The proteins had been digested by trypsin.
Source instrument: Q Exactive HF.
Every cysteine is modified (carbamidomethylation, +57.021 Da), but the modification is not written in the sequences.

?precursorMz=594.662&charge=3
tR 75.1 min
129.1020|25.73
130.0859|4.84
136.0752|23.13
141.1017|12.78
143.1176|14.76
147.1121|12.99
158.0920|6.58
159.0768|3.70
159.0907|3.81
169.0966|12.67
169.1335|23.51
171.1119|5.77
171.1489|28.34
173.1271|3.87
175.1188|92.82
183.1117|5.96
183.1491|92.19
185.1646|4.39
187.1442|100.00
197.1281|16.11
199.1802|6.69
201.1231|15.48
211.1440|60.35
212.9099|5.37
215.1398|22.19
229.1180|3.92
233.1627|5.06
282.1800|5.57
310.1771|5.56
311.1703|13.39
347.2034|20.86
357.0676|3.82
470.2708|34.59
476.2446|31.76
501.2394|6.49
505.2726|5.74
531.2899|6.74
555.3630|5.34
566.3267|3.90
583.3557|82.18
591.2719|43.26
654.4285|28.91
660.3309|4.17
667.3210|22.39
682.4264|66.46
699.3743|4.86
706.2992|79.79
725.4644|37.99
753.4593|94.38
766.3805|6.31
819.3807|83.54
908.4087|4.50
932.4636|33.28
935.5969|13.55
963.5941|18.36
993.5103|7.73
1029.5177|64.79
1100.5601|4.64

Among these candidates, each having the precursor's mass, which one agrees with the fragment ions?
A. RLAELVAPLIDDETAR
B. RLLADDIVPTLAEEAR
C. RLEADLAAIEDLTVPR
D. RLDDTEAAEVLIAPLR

Option A, RLAELVAPLIDDETAR.

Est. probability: 0.99
Peaks accounted for: 175.1188: y1, 347.2034: y3, 476.2446: y4, 591.2719: y5, 706.2992: y6, 819.3807: y7, 932.4636: y8, 1029.5177: y9, 1100.5601: y10, 470.2708: b4, 583.3557: b5, 682.4264: b6, 753.4593: b7, 963.5941: b9, 158.0920: y1-NH3, 566.3267: b5-NH3, 555.3630: a5, 654.4285: a6, 725.4644: a7, 935.5969: a9, 141.1017: AP-CO internal, 143.1176: VA-CO internal, 169.0966: AP internal, 171.1119: VA internal, 183.1491: PL-CO internal, 201.1231: ID-CO internal, 211.1440: PL internal, 229.1180: ID internal, 282.1800: APL internal